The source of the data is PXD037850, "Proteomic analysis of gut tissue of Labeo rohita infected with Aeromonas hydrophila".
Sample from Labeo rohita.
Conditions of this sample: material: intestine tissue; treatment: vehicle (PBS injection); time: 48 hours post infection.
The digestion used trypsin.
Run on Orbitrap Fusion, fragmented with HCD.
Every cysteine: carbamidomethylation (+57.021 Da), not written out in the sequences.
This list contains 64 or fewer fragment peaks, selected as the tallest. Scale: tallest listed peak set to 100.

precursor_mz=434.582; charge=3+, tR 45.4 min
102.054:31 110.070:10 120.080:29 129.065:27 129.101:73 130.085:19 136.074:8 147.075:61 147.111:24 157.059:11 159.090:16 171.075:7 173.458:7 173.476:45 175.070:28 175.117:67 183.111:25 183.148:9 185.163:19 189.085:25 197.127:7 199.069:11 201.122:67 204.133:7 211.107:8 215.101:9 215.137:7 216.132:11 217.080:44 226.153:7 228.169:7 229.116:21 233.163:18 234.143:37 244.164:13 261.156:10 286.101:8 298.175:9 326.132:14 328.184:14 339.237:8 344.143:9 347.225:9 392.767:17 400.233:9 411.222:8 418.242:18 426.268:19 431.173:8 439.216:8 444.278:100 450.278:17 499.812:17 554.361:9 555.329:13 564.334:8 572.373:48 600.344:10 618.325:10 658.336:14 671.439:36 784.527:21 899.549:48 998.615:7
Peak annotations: 444.28 [y4+]; 129.10 [y1-H2O+]; 201.12 [int. LS]; 147.08 [a2+]; 899.55 [y8+]; 572.37 [y5+]; 217.08 [int. SE]; 234.14 [y2+]; 671.44 [y6+]; 102.05 [Imm-E]; 175.07 [b2+]; 183.11 [int. LS-H2O]; 189.09 [int. SE-CO]; 147.11 [y1+]; 229.12 [int. EV]; 784.53 [y7+]; 130.09 [y1-NH3+]; 426.27 [y4-H2O+]; 499.81 [y9++]; 450.28 [y8++]; 392.77 [y7++]; 328.18 [int. VDL]; 326.13 [int. EVD-H2O]; 555.33 [y10-H2O++]; 216.13 [y2-H2O+]; 157.06 [b2-H2O+]; 199.07 [int. SE-H2O]; 344.14 [int. EVD]; 215.10 [int. VD]; 298.18 [int. PLS]; 554.36 [y5-H2O+]; 347.23 [y3+]; 431.17 [int. SEVD]; 211.11 [int. EV-H2O]; 564.33 [y10++]; 339.24 [int. KPL]; 286.10 [b3-H2O+]; 226.15 [int. KP]; 998.62 [y9+]; 228.17 [int. VK]
Putative peptide: SSEVDLVKPLSK (0.99)
Molecular formula: C57H100N14O20
Calculated monoisotopic mass: 1300.7238 Da
Bonds covered: 10 of 11
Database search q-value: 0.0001
Organism: Labeo rohita
Observed mass: 1300.724 Da